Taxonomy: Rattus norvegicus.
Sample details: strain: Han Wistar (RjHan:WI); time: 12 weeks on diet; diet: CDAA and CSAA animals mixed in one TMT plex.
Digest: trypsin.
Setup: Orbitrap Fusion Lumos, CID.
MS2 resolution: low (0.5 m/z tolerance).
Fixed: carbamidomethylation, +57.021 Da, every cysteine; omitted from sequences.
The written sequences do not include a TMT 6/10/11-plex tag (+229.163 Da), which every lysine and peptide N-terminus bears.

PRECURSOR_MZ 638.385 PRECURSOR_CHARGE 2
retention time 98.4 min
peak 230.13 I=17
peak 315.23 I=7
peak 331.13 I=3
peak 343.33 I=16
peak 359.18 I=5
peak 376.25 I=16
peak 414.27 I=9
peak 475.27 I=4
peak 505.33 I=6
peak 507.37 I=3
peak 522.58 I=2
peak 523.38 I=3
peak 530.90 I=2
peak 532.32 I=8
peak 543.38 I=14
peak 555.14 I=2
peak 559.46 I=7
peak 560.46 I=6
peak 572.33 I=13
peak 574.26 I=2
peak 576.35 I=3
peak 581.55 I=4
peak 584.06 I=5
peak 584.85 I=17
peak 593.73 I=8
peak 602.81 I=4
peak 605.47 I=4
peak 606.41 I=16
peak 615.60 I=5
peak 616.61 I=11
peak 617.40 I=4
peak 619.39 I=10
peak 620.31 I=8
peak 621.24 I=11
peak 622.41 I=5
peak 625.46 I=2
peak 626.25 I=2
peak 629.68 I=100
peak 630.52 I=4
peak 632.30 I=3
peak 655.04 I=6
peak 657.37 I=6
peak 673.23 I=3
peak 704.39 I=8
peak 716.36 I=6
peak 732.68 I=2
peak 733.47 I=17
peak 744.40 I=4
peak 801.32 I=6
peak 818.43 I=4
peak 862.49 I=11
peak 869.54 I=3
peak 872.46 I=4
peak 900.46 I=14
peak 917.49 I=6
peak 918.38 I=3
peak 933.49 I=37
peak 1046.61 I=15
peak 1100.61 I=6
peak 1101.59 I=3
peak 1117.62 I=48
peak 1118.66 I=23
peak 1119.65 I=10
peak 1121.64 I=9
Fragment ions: 376.25: y_1+, 475.27: y_2+, 532.32: y_3+, 619.39: y_4+, 733.47: y_5+, 862.49: y_6+, 933.49: y_7+, 343.33: b_1+, 414.27: b_2+, 543.38: b_3+, 657.37: b_4+, 744.40: b_5+, 801.32: b_6+, 900.46: b_7+, 315.23: a_1+, 872.46: a_7+, 629.68: precursor-H2O++
Likeliest peptide: LAENSGVK - 0.99
Elemental formula: C50[13C]8H100N12[15N]2O17
Share of listed intensity explained: 45%
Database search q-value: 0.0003
Species: Rattus norvegicus
Precursor neutral mass: 1274.755 Da
Residues whose order the peaks leave open: none